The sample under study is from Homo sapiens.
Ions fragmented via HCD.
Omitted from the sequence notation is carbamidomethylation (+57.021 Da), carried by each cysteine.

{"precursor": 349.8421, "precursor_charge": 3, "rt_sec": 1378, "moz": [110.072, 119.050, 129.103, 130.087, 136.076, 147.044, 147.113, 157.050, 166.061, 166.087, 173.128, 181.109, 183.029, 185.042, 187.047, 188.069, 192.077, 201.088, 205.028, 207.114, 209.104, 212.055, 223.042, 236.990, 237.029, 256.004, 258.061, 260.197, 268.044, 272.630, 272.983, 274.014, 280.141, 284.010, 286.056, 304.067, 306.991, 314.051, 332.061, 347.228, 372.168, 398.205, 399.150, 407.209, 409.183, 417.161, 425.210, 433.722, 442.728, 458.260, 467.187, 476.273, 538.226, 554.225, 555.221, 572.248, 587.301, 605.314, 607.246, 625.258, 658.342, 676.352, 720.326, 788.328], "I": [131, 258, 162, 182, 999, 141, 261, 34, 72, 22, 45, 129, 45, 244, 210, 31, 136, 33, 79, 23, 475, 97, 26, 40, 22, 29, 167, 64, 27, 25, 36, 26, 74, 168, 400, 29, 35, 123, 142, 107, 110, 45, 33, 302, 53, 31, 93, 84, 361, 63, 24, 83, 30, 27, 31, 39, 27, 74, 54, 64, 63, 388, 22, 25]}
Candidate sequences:
  YAHAEESIK (confidence 99%)
Theoretical neutral mass: 1046.5033 Da | Error: +1.1 ppm | Cleavages seen: 8 of 8 | Protein: 2-hydroxyacyl-CoA lyase 1 (HACL1, Q9UJ83) | Residues: 226-234
Peak assignments:
* 147.113 = y1 +K
* 260.197 = y2 +I
* 347.228 = y3 +S
* 476.273 = y4 +E
* 605.314 = y5 +E
* 676.352 = y6 +A
* 407.209 = y7(2+) +H
* 442.728 = y8(2+) +A
* 372.168 = b3 +YAH
* 572.248 = b5 +AE
* 788.328 = b7 +ES
* 129.103 = y1-H2O
* 130.087 = y1-NH3
* 458.260 = y4-H2O
* 587.301 = y5-H2O
* 658.342 = y6-H2O
* 398.205 = y7-H2O(2+)
* 433.722 = y8-H2O(2+)
* 207.114 = a2
* 181.109 = AH-CO internal
* 201.088 = AE internal
* 209.104 = AH internal
* 280.141 = AHA internal
* 409.183 = AHAE internal
* 417.161 = AEES internal
* 467.187 = HAEE internal
* 110.072 = imm(H)
* 136.076 = imm(Y)